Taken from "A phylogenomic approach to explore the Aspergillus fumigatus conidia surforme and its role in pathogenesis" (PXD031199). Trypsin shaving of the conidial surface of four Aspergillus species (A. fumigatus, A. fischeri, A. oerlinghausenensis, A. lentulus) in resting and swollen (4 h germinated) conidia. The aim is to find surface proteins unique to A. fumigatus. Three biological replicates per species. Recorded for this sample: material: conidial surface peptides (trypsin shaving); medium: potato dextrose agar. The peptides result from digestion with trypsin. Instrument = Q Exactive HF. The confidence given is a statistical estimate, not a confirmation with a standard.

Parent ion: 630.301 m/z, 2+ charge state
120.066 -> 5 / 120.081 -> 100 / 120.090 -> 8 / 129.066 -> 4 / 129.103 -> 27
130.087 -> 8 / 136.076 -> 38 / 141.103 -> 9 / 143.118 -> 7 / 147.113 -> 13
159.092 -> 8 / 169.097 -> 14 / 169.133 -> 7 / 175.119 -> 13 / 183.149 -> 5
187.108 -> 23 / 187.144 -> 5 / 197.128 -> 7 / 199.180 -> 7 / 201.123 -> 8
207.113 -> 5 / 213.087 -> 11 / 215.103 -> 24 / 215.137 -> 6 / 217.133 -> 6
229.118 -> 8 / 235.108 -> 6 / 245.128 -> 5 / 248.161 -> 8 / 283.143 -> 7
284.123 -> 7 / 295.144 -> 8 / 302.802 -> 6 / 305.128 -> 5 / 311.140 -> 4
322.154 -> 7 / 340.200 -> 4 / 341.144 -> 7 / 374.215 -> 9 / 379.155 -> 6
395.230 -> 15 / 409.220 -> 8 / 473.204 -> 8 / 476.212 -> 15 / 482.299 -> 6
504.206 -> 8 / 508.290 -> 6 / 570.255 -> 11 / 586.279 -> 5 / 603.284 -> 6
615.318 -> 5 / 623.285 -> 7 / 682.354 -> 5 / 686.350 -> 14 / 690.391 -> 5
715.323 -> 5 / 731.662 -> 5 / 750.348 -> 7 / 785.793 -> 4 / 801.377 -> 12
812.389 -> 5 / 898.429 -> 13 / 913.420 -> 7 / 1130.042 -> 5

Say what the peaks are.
{"120.081": "imm F", "129.066": "internal-AG", "129.103": "y1-18", "130.087": "y1-17", "136.076": "imm Y", "147.113": "y1", "187.108": "a2", "213.087": "internal-PD", "215.103": "b2", "217.133": "internal-FP-28", "245.128": "internal-FP", "248.161": "y2", "283.143": "internal-YF-28", "284.123": "internal-PDA", "311.140": "internal-YF", "341.144": "internal-PDAG", "395.230": "y3", "504.206": "internal-PDAGY", "615.318": "y5", "686.350": "y6", "801.377": "y7", "898.429": "y8"}

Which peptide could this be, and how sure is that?
VDFPDAGYFTK [0.99]

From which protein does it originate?
AMP-dependent synthetase/ligase domain-containing protein (An16g05150, A0A3F3RLZ1, Aspergillus niger), residues 496 to 506 (shared; other genes: 9).